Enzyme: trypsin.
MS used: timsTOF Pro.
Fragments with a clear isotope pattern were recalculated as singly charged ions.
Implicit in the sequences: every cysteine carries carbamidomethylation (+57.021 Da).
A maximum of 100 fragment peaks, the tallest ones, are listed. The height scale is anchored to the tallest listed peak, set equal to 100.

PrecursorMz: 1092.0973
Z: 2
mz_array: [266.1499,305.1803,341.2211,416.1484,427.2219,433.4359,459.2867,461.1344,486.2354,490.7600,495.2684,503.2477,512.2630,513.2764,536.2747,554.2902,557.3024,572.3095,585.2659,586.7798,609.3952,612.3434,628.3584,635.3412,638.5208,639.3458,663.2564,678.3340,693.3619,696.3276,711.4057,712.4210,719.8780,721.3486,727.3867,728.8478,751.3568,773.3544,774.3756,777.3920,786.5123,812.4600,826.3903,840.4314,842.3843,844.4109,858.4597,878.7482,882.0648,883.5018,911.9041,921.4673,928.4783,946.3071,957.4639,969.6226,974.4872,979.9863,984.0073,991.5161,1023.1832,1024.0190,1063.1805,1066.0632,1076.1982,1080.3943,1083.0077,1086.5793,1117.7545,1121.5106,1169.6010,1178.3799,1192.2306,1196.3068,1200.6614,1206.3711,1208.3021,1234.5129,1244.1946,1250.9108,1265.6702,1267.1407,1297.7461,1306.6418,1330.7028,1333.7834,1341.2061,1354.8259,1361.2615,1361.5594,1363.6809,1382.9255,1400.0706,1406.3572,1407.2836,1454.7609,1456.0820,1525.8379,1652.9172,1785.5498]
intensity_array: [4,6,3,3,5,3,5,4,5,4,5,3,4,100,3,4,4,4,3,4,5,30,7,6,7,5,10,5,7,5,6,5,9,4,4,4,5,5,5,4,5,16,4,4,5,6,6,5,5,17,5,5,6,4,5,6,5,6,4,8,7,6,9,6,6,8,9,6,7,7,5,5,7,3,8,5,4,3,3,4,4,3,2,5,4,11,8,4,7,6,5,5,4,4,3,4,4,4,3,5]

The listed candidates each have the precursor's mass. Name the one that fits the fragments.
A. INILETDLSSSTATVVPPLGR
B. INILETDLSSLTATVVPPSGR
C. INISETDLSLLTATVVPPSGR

Pick C, INISETDLSLLTATVVPPSGR. The b and y ion matches total 2 for A, 7 for B and 11 for C.

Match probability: 99%
Peak identities:
513.2764 → y5
612.3434 → y6
711.4057 → y7
812.4600 → y8
883.5018 → y9
1297.7461 → y13
1525.8379 → y15
341.2211 → b3
557.3024 → b5
773.3544 → b7
1086.5793 → b10
495.2684 → y5-H2O
1454.7609 → b14-H2O
1652.9172 → b16-H2O